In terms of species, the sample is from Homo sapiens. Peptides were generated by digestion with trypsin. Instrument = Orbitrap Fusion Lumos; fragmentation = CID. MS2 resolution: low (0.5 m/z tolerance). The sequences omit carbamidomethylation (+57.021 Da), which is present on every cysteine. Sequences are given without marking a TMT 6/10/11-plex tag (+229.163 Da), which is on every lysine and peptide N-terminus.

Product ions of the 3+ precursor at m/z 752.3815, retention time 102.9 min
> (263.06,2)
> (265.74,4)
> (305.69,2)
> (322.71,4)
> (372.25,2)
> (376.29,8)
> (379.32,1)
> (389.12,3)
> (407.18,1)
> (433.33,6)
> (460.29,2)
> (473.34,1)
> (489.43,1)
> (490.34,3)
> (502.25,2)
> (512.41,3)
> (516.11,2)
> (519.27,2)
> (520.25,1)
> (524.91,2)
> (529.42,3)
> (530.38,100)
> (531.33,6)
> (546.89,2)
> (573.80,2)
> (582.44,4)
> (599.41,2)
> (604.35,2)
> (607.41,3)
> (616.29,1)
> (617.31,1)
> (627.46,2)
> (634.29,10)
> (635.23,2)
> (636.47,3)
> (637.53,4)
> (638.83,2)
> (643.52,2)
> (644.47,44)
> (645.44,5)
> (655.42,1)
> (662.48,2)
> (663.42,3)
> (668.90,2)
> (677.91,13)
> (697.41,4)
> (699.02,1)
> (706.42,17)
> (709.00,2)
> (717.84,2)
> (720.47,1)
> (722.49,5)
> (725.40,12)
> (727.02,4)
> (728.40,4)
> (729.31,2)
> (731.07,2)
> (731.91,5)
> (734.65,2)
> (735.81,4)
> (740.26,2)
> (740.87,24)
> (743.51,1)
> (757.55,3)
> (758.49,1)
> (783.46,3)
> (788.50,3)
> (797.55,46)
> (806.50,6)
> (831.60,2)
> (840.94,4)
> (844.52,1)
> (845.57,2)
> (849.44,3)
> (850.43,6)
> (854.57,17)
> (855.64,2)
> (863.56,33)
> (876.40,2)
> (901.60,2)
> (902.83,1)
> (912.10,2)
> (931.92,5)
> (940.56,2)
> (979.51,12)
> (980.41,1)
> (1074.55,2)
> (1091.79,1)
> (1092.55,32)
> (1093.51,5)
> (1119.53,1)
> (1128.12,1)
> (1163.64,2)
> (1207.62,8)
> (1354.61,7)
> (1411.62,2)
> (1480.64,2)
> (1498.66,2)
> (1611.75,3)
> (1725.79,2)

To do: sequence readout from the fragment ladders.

The precursor ion (m/z 752.3815, charge 3+) has a neutral mass of 2254.123 Da.

Here is the y series, read from the C-terminus and starting from water plus a proton (19.018):
y1 376.29: +357.27 = K(+229.16)
y2 433.33: +57.04 = G
y3 530.38: +97.05 = P
y4 644.47: +114.09 = N
y5 757.55: +113.08 = L/I
y7 901.60: +144.05 = a mass that would fit G + S
y9 1163.64: +262.04 = a mass that would fit D + F, or D + M(+15.99), or M + M, or V + Y
From the end of the y ladder to the whole peptide (MH+): 1091.49 = a gap, not read here

b-ion series, N-terminus onward, starting at 1.007 (a proton):
b? 607.41: +606.40 = a gap, not read here
b? 722.49: +115.08 = D
b? 850.43: +127.94 = Q
b? 979.51: +129.08 = E
b? 1092.55: +113.04 = L/I
b? 1207.62: +115.07 = D
b? 1354.61: +146.99 = a mass that would fit F, or M(+15.99)
b? 1411.62: +57.01 = G
b? 1498.66: +87.04 = S
b? 1611.75: +113.09 = L/I
b? 1725.79: +114.04 = N
Step from the final b ion to the whole peptide (MH+ - H2O): 511.33 = a gap, not read here

Putting the steps together: {606.40}DQELD{146.99}GSLNPGK. This is not a full sequence. Any L could be I.

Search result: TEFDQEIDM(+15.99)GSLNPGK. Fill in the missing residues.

The gap of 606.40 is (+229.16)-TEF, calculated 606.322.
The gap of 146.99 is M(+15.99), calculated 147.035.
Its calculated mass is 2254.119 Da, and the precursor gives 2254.123.

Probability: 99%
What each peak is:
- y1, 376.29
- y2, 433.33
- y3, 530.38
- y3^2, 265.74
- y4, 644.47
- y4^2, 322.71
- y5, 757.55
- y7, 901.60
- y9, 1163.64
- y9^2, 582.44
- b3, 607.41
- b4, 722.49
- b5, 850.43
- b6, 979.51
- b7, 1092.55
- b8, 1207.62
- b8^2, 604.35
- b9, 1354.61
- b9^2, 677.91
- b10, 1411.62
- b10^2, 706.42
- b11, 1498.66
- b12, 1611.75
- b12^2, 806.50
- b13, 1725.79
- b13^2, 863.56
- b14^2, 912.10
- y3-H2O, 512.41
- b9-H2O^2, 668.90
- b10-H2O^2, 697.41
- b11-H2O, 1480.64
- b11-H2O^2, 740.87
- b12-H2O^2, 797.55
- b13-H2O^2, 854.57
- y3 iso1, 531.33
- y4 iso1, 645.44
- y5 iso1, 758.49
- b6 iso1, 980.41
- b7 iso1, 1093.51